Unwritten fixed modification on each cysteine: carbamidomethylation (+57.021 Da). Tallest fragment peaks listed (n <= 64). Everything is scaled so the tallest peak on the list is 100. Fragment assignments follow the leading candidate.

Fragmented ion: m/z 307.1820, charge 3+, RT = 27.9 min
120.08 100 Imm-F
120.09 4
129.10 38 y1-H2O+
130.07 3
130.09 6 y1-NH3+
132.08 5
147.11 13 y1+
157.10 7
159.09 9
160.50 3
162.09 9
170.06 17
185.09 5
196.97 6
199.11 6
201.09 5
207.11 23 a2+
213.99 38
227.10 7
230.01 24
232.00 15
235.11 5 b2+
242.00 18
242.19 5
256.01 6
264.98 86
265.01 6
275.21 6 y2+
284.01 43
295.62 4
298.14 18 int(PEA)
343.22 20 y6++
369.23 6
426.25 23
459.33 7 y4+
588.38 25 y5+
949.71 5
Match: FSPEALKK
Reliability: 99%
Lower-ranked matches: none in contention
Modifications: none | Formula: C43H70N10O12 | Calculated monoisotopic mass: 918.5175 Da | Bond coverage: 5 of 7 | Protein match: Eukaryotic translation initiation factor 3 subunit H (EIF3H, O15372) | Organism: Homo sapiens | Measured neutral mass: 918.524 Da

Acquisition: This one is from Homo sapiens. Precursors were fragmented using HCD.